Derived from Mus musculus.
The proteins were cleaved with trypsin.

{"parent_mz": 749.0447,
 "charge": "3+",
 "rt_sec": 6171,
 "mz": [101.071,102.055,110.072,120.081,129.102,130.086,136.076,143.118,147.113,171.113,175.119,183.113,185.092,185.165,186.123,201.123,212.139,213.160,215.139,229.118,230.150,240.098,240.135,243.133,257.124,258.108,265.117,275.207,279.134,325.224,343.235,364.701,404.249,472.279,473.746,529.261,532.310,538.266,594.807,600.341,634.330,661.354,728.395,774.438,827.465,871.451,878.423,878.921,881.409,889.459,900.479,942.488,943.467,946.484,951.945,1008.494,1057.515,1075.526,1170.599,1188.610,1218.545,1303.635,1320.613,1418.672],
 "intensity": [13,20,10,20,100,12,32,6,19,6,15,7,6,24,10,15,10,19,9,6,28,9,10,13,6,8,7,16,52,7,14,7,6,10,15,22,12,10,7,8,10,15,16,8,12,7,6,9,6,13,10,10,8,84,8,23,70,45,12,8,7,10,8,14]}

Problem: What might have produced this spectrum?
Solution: TKLEQQVDDLEGS(+27.99)LEQEKK
Confidence: strong, 90%

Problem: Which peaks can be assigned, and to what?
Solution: y1-H2O 129.102, y8 946.484, b9 1057.515, y9 1075.526, b2 230.150, y17 2+ 1008.494, b9 2+ 529.261, Imm-E 102.055, y1 147.113, b6 728.395, y2 275.207, y8 2+ 473.746, internal DL-CO 201.123, y5 661.354, y12 1418.672, b3 343.235, Imm-Q 101.071, internal LE 243.133, y7 889.459, b7 827.465, y4 532.310, b10 1170.599, y1-NH3 130.086, b4 472.279, y11 1303.635, y9 2+ 538.266, b2-H2O 212.139, b8 942.488, internal EQ-H2O 240.098, internal LE-CO 215.139, y15-NH3 2+ 878.921, y10 1188.610, y16 2+ 951.945, y6 774.438, b5 600.341, internal EQ 258.108, b6 2+ 364.701, y10 2+ 594.807, b3-H2O 325.224, y7-H2O 871.451, internal DL 229.118, y3 404.249, y15-H2O 2+ 878.423, internal QQ 257.124